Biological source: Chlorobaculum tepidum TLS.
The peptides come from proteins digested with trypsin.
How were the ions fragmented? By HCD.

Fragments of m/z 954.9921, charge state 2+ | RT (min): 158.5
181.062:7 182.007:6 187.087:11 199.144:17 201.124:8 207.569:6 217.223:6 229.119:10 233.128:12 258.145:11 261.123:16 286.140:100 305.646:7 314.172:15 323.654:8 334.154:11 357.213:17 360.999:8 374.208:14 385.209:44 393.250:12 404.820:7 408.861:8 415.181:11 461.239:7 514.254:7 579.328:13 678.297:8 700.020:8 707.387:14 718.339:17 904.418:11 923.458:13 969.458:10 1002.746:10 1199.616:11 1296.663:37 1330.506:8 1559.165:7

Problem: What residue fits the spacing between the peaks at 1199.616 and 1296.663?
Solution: It works out to 97.047, which fits proline (P) (residue mass 97.053).

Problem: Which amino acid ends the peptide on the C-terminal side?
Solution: K (lysine).

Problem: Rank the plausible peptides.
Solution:
#1 ADVVVEPYLSEQWFVK [99%]

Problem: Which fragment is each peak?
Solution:
199.144	VV internal
201.124	LS internal
229.119	VE internal
233.128	PY-CO internal
258.145	a3
261.123	PY internal
286.140	b3
314.172	DVV internal
334.154	WF internal
357.213	a4
374.208	PYL internal
385.209	b4
393.250	y3
461.239	PYLS internal
579.328	y4
707.387	y5
718.339	PYLSEQ internal
923.458	y7
1199.616	y9
1296.663	y10

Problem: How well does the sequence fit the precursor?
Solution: Against the calculated m/z of 954.9907, the error is +1.4 ppm.

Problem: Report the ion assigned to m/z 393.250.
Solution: The ion y3 gives the peak at m/z 393.250; it corresponds to the last 3 residues (FVK), charge 1+.

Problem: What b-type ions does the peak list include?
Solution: b3 and b4.

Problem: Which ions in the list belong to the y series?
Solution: y3, y4, y5, y7, y9 and y10.